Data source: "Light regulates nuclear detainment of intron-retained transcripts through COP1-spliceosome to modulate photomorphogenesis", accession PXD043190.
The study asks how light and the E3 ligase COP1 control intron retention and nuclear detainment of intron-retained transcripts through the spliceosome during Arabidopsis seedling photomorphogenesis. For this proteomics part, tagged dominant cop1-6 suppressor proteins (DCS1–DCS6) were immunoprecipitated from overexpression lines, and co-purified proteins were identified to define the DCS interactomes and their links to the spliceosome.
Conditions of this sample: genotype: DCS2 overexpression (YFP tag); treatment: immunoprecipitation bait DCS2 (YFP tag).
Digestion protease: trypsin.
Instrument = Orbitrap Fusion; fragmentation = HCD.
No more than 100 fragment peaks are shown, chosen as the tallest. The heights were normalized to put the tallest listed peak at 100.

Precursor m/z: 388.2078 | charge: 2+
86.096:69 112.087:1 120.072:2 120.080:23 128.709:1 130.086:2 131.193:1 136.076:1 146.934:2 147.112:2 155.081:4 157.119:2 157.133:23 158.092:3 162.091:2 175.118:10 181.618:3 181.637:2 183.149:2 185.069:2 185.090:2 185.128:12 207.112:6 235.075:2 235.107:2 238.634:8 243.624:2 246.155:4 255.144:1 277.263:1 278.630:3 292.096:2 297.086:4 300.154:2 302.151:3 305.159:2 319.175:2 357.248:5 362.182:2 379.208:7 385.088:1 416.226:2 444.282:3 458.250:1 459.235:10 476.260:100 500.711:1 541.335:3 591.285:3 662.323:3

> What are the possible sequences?
LADPGFR (prob. 98%)

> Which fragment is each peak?
L/I immonium = 86.096; R-NH3 immonium = 112.087; F immonium = 120.080; int PG = 155.081; a2 = 157.133; y1-NH3 = 158.092; y1 = 175.118; b2 = 185.128; y4²⁺ = 238.634; b3 = 300.154; int PGF = 302.151; y2-NH3 = 305.159; y3-NH3 = 362.182; y3 = 379.208; y4-H2O = 458.250; y4-NH3 = 459.235; y4 = 476.260; y5 = 591.285; y6 = 662.323

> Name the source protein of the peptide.
Protein EXECUTER 1, chloroplastic (EX1, Q93YW0), residues 633 to 639 (not unique: other genes encoding it, 2).